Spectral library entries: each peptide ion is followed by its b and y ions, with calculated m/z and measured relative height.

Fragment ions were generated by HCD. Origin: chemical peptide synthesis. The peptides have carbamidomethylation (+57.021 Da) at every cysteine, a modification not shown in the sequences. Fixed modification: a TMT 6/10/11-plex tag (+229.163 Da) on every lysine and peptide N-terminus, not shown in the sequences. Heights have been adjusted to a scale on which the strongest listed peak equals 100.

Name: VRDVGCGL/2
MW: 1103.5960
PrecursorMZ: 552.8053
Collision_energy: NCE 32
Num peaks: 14
132.102 28 y1
189.123 62 y2
349.154 33 y3
350.221 33 b4++
378.732 36 b5++
406.175 15 y4
458.747 97 b6++
487.258 100 b7++
505.244 26 y5
600.367 67 b3
699.435 8 b4
756.457 26 b5
916.487 15 b6
973.509 18 b7

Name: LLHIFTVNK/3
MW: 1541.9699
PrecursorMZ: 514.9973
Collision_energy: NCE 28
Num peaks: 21
295.197 4 y3++
297.202 100 b3++
343.254 2 b1
345.721 3 y4++
353.744 81 b4++
376.276 17 y1
419.255 8 y5++
427.279 41 b5++
456.338 16 b2
475.797 3 y6++
477.802 34 b6++
490.319 81 y2
527.337 6 b7++
584.358 5 b8++
589.387 38 y3
593.397 69 b3
690.435 47 y4
706.481 13 b4
837.503 28 y5
853.550 2 b5
950.587 1 y6

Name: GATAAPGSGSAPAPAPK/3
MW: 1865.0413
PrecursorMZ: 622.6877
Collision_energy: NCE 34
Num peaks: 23
237.168 10 y2++
272.686 1 y3++
321.213 40 y4++
356.731 5 y5++
358.229 1 b2
376.276 9 y1
405.258 12 y6++
440.776 2 y7++
459.276 2 b3
473.328 76 y2
530.314 14 b4
544.366 7 y3
601.351 100 b5
633.356 1 y12++
641.418 56 y4
712.456 6 y5
755.425 5 b7
809.508 34 y6
842.457 3 b8
899.478 2 b9
986.510 8 b10
1057.548 17 b11
1225.637 2 b13

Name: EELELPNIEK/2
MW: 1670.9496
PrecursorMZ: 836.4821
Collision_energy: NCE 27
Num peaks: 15
359.213 13 b1
376.276 33 y1
488.255 23 b2
505.318 13 y2
601.339 19 b3
618.402 4 y3
730.382 43 b4
829.498 100 y5
843.466 92 b5
942.582 19 y6
1054.562 4 b7
1071.625 8 y7
1167.646 5 b8
1184.709 12 y8
1313.751 7 y9

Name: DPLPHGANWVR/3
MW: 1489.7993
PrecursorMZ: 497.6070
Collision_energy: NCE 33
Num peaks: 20
175.119 16 y1
274.187 2 y2
345.197 89 b1
395.226 16 b5++
420.217 36 y7++
423.737 11 b6++
442.250 34 b2
459.256 4 b7++
468.744 43 y8++
516.277 9 b8++
525.286 2 y9++
555.334 100 b3
573.812 12 y10++
574.310 14 y4
609.317 4 b9++
645.347 9 y5
652.387 3 b4
702.368 57 y6
839.427 17 y7
936.480 11 y8

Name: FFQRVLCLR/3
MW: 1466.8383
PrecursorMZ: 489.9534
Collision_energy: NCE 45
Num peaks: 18
175.119 85 y1
288.203 17 y2
377.239 100 b1
404.737 51 b4++
408.747 2 y6++
448.234 35 y3
454.271 17 b5++
472.777 2 y7++
510.813 12 b6++
524.307 50 b2
546.311 8 y8++
561.318 52 y4
590.829 3 b7++
652.366 25 b3
660.386 38 y5
808.467 2 b4
907.535 2 b5
1020.619 1 b6

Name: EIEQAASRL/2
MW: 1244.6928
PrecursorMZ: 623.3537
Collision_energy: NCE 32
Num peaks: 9
132.102 6 y1
288.203 5 y2
375.235 5 y3
446.272 7 y4
557.806 100 b8++
601.339 6 b3
800.435 31 b5
871.472 20 b6
958.504 12 b7

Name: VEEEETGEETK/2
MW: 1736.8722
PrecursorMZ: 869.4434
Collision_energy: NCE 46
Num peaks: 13
329.239 100 b1
376.276 68 y1
458.281 92 b2
477.323 50 y2
587.324 66 b3
606.366 26 y3
716.366 51 b4
792.430 13 y5
845.409 28 b5
893.478 11 y6
946.457 9 b6
1003.478 10 b7
1132.521 7 b8

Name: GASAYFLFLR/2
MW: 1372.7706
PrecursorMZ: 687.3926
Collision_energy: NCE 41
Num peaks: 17
175.119 77 y1
287.192 14 b1
288.203 10 y2
358.229 12 b2
435.271 8 y3
445.261 18 b3
516.298 60 b4
548.355 6 y4
679.361 100 b5
695.424 5 y5
826.430 84 b6
858.487 4 y6
929.524 5 y7
939.514 29 b7
1016.556 8 y8
1086.582 5 b8
1087.594 7 y9